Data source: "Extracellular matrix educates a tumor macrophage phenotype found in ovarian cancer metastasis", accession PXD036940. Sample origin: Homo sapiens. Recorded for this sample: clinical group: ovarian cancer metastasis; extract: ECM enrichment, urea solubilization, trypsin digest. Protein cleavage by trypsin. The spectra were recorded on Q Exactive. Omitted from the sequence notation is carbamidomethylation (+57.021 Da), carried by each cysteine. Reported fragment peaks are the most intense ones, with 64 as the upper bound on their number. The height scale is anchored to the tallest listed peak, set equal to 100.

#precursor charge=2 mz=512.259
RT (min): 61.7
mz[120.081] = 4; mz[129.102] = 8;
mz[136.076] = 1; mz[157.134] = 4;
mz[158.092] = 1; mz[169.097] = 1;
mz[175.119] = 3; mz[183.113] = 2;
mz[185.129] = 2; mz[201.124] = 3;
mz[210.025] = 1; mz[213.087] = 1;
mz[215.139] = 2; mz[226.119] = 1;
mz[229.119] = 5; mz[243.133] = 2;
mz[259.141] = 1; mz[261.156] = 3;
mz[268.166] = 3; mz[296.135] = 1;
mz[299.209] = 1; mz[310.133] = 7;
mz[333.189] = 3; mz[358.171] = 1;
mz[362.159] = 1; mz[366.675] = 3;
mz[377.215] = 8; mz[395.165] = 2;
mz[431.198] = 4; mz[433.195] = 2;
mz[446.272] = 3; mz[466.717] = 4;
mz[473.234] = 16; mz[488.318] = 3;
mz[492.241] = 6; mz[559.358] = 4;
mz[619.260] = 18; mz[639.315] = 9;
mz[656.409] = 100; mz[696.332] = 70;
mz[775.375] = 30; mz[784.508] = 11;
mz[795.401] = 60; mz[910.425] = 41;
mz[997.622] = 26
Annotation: 696.332 y_6, 795.401 y_7, 910.425 y_8, 639.315 y_5, 377.215 y_3, 492.241 y_4, 229.119 b_2, 120.081 immonium F, 175.119 y_1, 201.124 a_2, 259.141 y_2-17, 158.092 y_1-17
Interpretation: LDVGFDTTR
Probability: 99%
Modifications: none | Matched intensity: 44% | From protein: Collagen alpha-3(VI) chain (COL6A3, P12111) | Residues: 1262-1270 | Precursor neutral mass: 1022.503 Da | Termini: one end was not made by the enzyme | Order not shown by the fragments: none